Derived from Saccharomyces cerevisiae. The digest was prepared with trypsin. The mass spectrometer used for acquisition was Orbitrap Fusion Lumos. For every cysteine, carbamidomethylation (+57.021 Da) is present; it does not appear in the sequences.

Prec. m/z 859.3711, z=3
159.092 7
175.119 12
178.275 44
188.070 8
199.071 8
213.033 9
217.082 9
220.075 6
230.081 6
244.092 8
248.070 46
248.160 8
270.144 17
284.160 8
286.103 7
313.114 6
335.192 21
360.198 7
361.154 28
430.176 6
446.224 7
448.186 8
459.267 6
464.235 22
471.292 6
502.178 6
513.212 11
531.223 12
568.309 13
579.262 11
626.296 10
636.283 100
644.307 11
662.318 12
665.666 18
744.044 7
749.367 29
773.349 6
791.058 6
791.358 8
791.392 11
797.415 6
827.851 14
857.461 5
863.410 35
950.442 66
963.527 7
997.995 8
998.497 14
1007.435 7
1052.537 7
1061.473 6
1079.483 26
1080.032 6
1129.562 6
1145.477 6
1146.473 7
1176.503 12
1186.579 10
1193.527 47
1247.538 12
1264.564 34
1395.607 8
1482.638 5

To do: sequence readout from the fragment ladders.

The precursor, m/z 859.3711 with charge state 3+, has neutral mass 2575.091 Da.

y ions read from the C-terminal end; the starting point is water plus a proton (19.018):
y2 248.160: +229.142 = a gap that fits K + T (order open)
y3 335.192: +87.032 = S
y4 464.235: +129.043 = E
y5 579.262: +115.027 = D
y6 636.283: +57.021 = G
y7 749.367: +113.084 = L/I
y8 863.410: +114.043 = N
y9 950.442: +87.032 = S
y10 1079.483: +129.041 = E
y11 1193.527: +114.044 = N
y12 1264.564: +71.037 = A
y13 1395.607: +131.043 = M
y14 1482.638: +87.031 = S
Step from the last y ion to MH+: 1093.46 = a stretch of undetermined residues

b series, read from the N-terminus, beginning at a proton (1.007):
b2 248.070: +247.063 = a gap that fits C(+57.02) + S (order open)
b3 361.154: +113.084 = L/I
b4 448.186: +87.032 = S
b6 662.318: +214.132 = a gap that fits L/I + T (order open)
b7 791.358: +129.040 = E
b9 1007.435: +216.077 = a gap that fits D + T, or E + S (order open)

Across the two ladders, b 1007.435 to the complement of y 1482.638: 87.03 = S

These singly charged ions give only part of the sequence: <247.063>LS<214.132>E<216.077>SSMANESNLGDES<229.142>. Each L may be isoleucine.

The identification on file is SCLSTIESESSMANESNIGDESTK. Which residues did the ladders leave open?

247.063 = SC(+57.02) (calculated 247.063)
214.132 = TI (calculated 214.132)
216.077 = SE (calculated 216.075)
229.142 = TK (calculated 229.143)
Its calculated mass is 2575.090 Da, and the precursor gives 2575.091.

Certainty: 99%
What each peak is:
199.071,internal-ES-H2O
217.082,internal-ES
220.075,a2
244.092,internal-NE
248.070,b2
248.160,y2
335.192,y3
361.154,b3
430.176,b4-H2O
446.224,y4-H2O
448.186,b4
464.235,y4
531.223,b5-H2O
579.262,y5
636.283,y6
644.307,b6-H2O
662.318,b6
749.367,y7
773.349,b7-H2O
791.358,b7
863.410,y8
950.442,y9
1007.435,b9
1061.473,y10-H2O
1079.483,y10
1176.503,y11-NH3
1193.527,y11
1247.538,y12-NH3
1264.564,y12
1395.607,y13
1482.638,y14